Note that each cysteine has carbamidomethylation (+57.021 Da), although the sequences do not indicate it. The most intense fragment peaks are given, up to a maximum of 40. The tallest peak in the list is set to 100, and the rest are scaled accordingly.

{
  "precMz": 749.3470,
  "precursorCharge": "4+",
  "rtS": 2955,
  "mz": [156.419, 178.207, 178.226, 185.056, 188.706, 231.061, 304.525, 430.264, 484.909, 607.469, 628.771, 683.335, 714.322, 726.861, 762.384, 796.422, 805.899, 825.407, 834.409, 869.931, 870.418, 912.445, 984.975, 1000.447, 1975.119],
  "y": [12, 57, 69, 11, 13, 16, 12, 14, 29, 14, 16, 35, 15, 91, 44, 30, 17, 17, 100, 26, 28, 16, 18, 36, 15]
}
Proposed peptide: K(gg)PEDVLDDDDAGSAPLK(gg)SSGQHQNDK
Match probability: 30%
Other candidates: -
Peak annotations:
231.06: int. DD
484.91: y12^3
628.77: b10^2
683.34: b5
726.86: y12^2
762.38: y13^2
796.42: b6
805.90: y14^2
825.41: y15-H2O^2
834.41: y15^2
869.93: y16^2
1000.45: y9

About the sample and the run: The sample was prepared from Homo sapiens. Sample details: strain: HEK293T; material: cells; extract: K-ε-GG ubiquitin remnant peptide enrichment. Digestion: trypsin. Which instrument and fragmentation? Orbitrap Fusion Lumos and HCD.